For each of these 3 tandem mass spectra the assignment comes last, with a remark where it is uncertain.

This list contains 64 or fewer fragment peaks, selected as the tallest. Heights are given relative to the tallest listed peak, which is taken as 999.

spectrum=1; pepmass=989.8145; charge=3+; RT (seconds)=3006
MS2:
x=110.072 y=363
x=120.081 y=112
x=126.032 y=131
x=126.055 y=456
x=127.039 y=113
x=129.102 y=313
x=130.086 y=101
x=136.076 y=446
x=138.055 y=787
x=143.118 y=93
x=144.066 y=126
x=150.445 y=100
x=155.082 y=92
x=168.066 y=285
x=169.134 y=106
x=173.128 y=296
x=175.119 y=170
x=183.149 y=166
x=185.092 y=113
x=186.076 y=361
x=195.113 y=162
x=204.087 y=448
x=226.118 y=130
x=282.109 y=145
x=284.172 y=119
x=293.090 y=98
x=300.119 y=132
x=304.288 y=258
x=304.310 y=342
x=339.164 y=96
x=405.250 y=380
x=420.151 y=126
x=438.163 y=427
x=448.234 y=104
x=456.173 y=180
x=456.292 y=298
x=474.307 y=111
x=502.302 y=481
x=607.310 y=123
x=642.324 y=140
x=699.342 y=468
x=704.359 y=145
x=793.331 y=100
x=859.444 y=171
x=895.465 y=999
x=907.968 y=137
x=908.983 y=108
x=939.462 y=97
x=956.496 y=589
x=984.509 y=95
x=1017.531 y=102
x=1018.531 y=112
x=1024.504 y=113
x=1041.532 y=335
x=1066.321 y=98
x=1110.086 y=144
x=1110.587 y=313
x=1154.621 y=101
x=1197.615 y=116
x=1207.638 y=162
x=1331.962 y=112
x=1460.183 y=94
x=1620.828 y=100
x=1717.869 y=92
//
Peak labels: 284.172 (y2 +HK) | 642.324 (y6) | 699.342 (y7 +G) | 895.465 (y9 +PV) | 448.234 (y9(2+)) | 1024.504 (y10 +E) | 1620.828 (y16) | 1717.869 (y17 +P) | 859.444 (y17(2+)) | 907.968 (y18(2+) +P) | 956.496 (y19(2+) +P) | 1110.086 (y22(2+) +PPL) | 129.102 (y1-18) | 130.086 (y1-17) | 456.173 (b5-98) | 282.109 (int SPD-18) | 300.119 (int SPD) | 405.250 (int PPPL) | 502.302 (int PPPPL) | 607.310 (int PPPSLD) | 110.072 (imm H) | 1110.587 (y22(2+) M+1)
Possible identities:
1. SSPDS(+79.97)PPPPLPPPPSLDALEPVGPSSSHK isolated at M+1 (0.55)
2. SS(+79.97)PDSPPPPLPPPPSLDALEPVGPSSSHK isolated at M+1 (0.20)
3. S(+79.97)SPDSPPPPLPPPPSLDALEPVGPSSSHK isolated at M+1 (0.15)
These differ only in where the modification sits.
Observed mass: 2966.422 Da (M+1 peak)

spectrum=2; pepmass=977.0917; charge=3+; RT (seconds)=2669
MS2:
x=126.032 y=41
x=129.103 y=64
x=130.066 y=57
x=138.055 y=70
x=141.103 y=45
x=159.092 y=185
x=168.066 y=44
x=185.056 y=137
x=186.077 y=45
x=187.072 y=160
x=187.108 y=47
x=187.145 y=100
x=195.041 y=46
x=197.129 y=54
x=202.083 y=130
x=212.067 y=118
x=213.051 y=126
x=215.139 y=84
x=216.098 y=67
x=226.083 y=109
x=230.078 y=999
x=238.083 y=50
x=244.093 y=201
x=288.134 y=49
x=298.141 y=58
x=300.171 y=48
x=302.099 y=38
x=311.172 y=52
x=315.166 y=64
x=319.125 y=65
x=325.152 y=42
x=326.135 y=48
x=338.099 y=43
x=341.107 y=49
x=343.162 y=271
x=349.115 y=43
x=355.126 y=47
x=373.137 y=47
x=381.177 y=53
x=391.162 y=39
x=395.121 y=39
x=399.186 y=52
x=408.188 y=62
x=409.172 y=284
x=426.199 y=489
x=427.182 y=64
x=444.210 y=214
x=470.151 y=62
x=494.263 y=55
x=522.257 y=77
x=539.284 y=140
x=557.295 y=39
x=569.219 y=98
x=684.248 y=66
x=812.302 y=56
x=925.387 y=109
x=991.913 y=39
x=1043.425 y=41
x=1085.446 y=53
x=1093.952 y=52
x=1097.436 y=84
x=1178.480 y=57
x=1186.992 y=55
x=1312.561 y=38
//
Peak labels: 319.125 (y3 +NEG) | 470.151 (y4 +E(+21.98)) | 569.219 (y5 +V) | 684.248 (y6 +D) | 812.302 (y7 +Q) | 925.387 (y8 +I) | 1097.436 (y10 +GD) | 1312.561 (y12 +SK) | 1043.425 (y19(2+)) | 1093.952 (y20(2+) +T) | 1186.992 (y21(2+) +W) | 230.078 (b2 +DN) | 343.162 (b3 +L) | 444.210 (b4 +T) | 557.295 (b5 +L) | 187.072 (y2-18) | 302.099 (y3-17) | 1085.446 (y20-17(2+)) | 1178.480 (y21-17(2+)) | 212.067 (b2-18) | 213.051 (b2-17) | 325.152 (b3-18) | 326.135 (b3-17) | 426.199 (b4-18) | 427.182 (b4-17) | 539.284 (b5-18) | 202.083 (a2) | 315.166 (a3) | 187.145 (int LT-28) | 197.129 (int LT-18) | 215.139 (int LT) | 216.098 (int QD-28) | 244.093 (int QD) | 288.134 (int WT) | 300.171 (int LW) | 355.126 (int QED-18) | 373.137 (int QED) | 395.121 (int E(+21.98)NE) | 159.092 (imm W)
Possible identities:
1. DNLTLWTSGQQEDESKGDIQDVENEG and a sodium ion in place of a proton (+21.982 Da), position not fixed by the fragments (0.90)
Observed mass: 2928.253 Da

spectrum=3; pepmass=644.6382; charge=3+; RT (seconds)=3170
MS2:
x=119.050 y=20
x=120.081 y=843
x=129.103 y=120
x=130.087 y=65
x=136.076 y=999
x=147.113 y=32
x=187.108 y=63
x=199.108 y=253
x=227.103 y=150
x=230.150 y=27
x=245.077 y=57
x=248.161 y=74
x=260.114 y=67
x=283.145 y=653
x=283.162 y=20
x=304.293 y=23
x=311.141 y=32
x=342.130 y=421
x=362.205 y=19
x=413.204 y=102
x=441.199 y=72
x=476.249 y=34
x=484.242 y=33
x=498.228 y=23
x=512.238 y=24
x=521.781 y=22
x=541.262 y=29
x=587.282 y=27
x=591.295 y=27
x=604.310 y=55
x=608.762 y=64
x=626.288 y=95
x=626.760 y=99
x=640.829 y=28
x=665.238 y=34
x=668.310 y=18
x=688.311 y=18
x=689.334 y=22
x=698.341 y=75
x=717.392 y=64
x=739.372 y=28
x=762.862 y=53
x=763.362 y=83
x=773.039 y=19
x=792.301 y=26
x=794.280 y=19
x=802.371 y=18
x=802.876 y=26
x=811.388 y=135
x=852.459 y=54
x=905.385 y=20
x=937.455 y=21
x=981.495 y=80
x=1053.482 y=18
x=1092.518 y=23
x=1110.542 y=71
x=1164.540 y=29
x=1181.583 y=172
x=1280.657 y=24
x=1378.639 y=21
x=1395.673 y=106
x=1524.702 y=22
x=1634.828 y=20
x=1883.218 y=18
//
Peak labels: 147.113 (y1 +K) | 248.161 (y2 +T) | 362.205 (y3 +N) | 476.249 (y4 +N) | 604.310 (y5 +Q) | 717.392 (y6 +I) | 981.495 (y8 +E(+21.98)L) | 1110.542 (y9 +E) | 1181.583 (y10 +A) | 591.295 (y10(2+)) | 1280.657 (y11 +V) | 640.829 (y11(2+)) | 1395.673 (y12 +D) | 698.341 (y12(2+)) | 1524.702 (y13 +E) | 762.862 (y13(2+)) | 811.388 (y14(2+) +P) | 541.262 (y14(3+)) | 311.141 (b2 +FY) | 129.103 (y1-18) | 130.087 (y1-17) | 230.150 (y2-18) | 587.282 (y5-17) | 1092.518 (y9-18) | 1164.540 (y10-17) | 1378.639 (y12-17) | 689.334 (y12-18(2+)) | 802.876 (y14-17(2+)) | 283.145 (a2) | 199.108 (int PE-28) | 227.103 (int PE) | 245.077 (int ED) | 342.130 (int PED) | 441.199 (int PEDV) | 512.238 (int PEDVA) | 120.081 (imm F) | 136.076 (imm Y) | 763.362 (y13(2+) M+1)
Possible identities:
1. FYPEDVAEELIQNNTK with a sodium ion in place of a proton (+21.982 Da); the site is not settled (0.90)
Observed mass: 1930.893 Da

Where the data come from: The sample comes from Exaiptasia diaphana. The sample: material: whole anemones; extract: TiO2 phosphopeptide enrichment after high pH fractionation. The peptides result from digestion with trypsin. MS2 fragmentation method: HCD.